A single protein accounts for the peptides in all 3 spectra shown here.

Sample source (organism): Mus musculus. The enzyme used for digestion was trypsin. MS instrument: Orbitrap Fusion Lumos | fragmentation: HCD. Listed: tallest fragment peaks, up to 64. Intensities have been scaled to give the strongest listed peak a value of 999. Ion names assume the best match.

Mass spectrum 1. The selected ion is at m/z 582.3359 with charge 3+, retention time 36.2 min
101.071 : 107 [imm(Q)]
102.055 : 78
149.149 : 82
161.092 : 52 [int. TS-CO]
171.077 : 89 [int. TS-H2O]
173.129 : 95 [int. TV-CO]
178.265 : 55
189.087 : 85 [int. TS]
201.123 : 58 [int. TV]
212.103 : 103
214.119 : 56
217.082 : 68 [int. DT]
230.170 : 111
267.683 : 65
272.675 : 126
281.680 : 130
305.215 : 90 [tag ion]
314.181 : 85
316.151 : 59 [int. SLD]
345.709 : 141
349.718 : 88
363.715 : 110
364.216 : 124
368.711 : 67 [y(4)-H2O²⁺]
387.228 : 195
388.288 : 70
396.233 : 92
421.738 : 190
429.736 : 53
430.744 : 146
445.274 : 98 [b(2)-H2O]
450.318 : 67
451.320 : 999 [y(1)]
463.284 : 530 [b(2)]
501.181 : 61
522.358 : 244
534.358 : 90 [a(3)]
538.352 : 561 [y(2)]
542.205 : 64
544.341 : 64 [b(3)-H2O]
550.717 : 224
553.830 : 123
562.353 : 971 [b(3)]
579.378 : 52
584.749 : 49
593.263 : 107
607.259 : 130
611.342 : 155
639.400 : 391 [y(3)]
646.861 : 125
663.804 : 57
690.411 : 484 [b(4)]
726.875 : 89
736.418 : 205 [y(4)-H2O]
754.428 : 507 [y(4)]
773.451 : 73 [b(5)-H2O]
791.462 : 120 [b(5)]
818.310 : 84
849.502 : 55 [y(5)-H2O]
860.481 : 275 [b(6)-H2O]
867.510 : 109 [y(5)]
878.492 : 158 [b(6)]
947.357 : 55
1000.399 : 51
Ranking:
1) (tmtpro)-GTVQTSLDTSK(tmtpro) (very high, 99%)

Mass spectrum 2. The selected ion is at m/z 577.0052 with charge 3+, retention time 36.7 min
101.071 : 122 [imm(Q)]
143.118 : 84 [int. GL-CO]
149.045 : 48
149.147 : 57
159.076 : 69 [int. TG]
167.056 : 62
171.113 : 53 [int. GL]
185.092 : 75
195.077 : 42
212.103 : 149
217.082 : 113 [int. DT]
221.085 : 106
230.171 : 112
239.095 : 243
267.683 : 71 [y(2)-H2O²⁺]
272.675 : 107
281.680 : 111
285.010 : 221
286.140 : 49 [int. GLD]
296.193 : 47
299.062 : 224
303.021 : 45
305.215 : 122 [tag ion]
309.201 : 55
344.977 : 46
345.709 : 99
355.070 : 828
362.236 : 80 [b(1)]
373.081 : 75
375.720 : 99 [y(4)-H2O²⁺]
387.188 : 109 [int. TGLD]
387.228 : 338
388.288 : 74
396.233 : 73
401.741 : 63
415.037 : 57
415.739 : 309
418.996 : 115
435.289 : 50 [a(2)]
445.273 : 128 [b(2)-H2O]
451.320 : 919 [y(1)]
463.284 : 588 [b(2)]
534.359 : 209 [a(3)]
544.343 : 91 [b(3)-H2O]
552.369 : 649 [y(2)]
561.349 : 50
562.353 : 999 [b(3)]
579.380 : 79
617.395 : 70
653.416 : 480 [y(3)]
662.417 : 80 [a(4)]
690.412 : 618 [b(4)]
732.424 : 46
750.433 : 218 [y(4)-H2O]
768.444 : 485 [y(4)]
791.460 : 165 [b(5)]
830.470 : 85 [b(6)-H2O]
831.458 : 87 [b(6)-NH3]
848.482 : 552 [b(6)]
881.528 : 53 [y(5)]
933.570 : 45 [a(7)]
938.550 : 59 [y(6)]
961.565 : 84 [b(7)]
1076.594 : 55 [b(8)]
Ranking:
1) (tmtpro)-GTVQTGLDTTK(tmtpro) (very high, 99%)

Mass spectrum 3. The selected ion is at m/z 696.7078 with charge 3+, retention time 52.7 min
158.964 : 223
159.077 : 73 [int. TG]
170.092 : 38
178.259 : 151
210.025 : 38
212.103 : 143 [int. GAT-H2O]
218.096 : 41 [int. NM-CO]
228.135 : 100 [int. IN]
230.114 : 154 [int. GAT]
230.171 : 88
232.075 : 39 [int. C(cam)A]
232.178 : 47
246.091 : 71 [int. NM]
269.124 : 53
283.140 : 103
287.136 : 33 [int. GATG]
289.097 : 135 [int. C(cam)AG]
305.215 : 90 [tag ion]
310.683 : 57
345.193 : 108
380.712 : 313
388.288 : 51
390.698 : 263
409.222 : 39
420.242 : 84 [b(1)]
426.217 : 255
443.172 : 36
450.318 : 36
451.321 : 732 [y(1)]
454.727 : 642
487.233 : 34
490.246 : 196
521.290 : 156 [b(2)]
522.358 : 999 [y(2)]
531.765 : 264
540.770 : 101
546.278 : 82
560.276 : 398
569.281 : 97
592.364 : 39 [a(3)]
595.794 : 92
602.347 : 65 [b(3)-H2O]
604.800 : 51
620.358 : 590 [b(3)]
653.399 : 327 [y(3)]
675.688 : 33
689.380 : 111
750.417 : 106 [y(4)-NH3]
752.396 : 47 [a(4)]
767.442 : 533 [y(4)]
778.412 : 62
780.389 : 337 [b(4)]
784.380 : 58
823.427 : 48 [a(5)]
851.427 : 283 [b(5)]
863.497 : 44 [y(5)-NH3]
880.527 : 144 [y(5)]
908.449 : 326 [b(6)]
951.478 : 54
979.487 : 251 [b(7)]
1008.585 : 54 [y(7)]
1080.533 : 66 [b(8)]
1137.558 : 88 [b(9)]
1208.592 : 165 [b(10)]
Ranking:
1) (tmtpro)-DTVC(cam)AGATGAINMAK(tmtpro) (very high, 99%)

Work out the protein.
Perilipin-4 (Plin4, O88492).

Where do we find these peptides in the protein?
GTVQTGLDTTK (180-190), DTVCAGATGAINMAK (693-707), GTVQTSLDTSK (1027-1037).

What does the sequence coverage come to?
Sequence coverage: 37/1403 residues, 3%.